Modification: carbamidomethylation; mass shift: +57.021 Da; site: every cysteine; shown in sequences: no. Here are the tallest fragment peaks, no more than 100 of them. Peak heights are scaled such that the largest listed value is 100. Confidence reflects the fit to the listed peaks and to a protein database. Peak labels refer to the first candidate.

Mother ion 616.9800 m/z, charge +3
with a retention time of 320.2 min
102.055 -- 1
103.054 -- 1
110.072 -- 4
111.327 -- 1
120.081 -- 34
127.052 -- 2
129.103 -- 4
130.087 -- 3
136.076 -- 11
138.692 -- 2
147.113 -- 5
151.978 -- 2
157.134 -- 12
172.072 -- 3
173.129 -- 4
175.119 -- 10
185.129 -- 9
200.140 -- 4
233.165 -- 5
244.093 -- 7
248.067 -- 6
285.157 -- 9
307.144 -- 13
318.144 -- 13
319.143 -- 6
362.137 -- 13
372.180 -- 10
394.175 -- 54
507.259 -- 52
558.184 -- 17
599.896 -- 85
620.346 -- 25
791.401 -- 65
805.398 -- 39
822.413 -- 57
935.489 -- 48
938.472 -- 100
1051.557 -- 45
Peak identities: 147.113 is y1 +K | 307.144 is y2 +C | 394.175 is y3 +S | 507.259 is y4 +L | 620.346 is y5 +I | 791.401 is y7 +GN | 938.472 is y8 +F | 1051.557 is y9 +L | 185.129 is b2 +AL | 129.103 is y1-H2O | 130.087 is y1-NH3 | 157.134 is a2 | 172.072 is internal GN | 285.157 is internal GNI | 120.081 is imm F | 136.076 is imm Y
Putative peptide: ALYDTFSLFGNILSCK, very strong
Precursor error: +2.9 ppm
Backbone bonds with an ion: 9 of 15
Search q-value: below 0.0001
Source protein: Polyadenylate-binding protein (BN1205_065695, A0A125YFB9)
Protein positions: 186-201
Neutral mass: 1847.918 Da
Order taken from the database: A1-L2, Y3-S7, G10-N11

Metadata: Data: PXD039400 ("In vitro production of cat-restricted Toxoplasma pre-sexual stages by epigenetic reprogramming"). Species listed for the study: Homo sapiens and Toxoplasma gondii RH. Sample details: strain: RH AP2XII-1 mAID / AP2XI-2 mAID; material: infected human foreskin fibroblast cells; genotype: AP2XII-1 and AP2XI-2 conditional double knockdown (auxin-inducible degron); treatment: indole-3-acetic acid (AP2 depletion); time: 48 h; medium: DMEM with 10% fetal bovine serum. Digestion protease: trypsin. Instrument: Q Exactive HF.